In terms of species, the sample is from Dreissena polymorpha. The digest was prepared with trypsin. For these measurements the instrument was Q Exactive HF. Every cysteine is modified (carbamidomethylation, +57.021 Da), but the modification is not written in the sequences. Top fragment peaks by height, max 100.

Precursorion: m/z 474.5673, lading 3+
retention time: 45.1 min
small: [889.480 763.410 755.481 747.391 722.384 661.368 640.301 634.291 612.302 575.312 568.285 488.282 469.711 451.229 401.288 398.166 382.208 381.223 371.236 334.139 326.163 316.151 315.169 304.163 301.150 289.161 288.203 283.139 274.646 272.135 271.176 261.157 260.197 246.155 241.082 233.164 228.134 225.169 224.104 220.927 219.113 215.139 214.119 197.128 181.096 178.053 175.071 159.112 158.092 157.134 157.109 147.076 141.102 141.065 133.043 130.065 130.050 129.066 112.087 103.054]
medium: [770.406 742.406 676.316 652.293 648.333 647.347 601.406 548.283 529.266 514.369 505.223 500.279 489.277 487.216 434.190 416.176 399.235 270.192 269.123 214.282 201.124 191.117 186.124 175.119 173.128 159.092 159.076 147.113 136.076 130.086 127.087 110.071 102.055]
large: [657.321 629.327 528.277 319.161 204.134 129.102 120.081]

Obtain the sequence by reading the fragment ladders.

Charge 3+ and m/z 474.5673 put the neutral mass of the precursor at 1420.680 Da.

From the C-terminus, the y series, with water plus one proton (19.018) as its origin:
y1 147.113: +128.095 = K
y2 204.134: +57.021 = G
y3 319.161: +115.027 = D
y4 434.190: +115.029 = D
y5 505.223: +71.033 = A
y6 652.293: +147.070 = F
From the final y ion to the whole peptide (MH+): 769.39 = a stretch of undetermined residues

Starting from a proton (1.007), the b series reads from the N-terminus:
b2 270.192: +269.185 = a mass that would fit L/I + R
b3 399.235: +129.043 = E
b4 528.277: +129.042 = E
b5 657.321: +129.044 = E
b6 770.406: +113.085 = L/I

Reading, N- to C-terminus: <269.185>EEELFADDGK (unresolved stretches are given as masses). Mass does not tell L from I, so L stands for either.

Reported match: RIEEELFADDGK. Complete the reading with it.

The gap of 269.185 is RI, calculated 269.185.
Peptide mass: 1420.683 Da (calculated).

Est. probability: 99%
Assignments:
147.113  y1+
204.134  y2+
319.161  y3+
434.190  y4+
505.223  y5+
652.293  y6+
270.192  b2+
399.235  b3+
528.277  b4+
657.321  b5+
770.406  b6+
129.102  y1-H2O+
130.086  y1-NH3+
186.124  y2-H2O+
301.150  y3-H2O+
416.176  y4-H2O+
487.216  y5-H2O+
127.087  b2-NH3++
381.223  b3-H2O+
382.208  b3-NH3+
191.117  b3-H2O++
371.236  a3+
500.279  a4+
629.327  a5+
742.406  a6+
219.113  internal FA
233.164  internal LF-CO
261.157  internal LF
334.139  internal FAD
102.055  Imm-E
112.087  Imm-R-NH3
120.081  Imm-F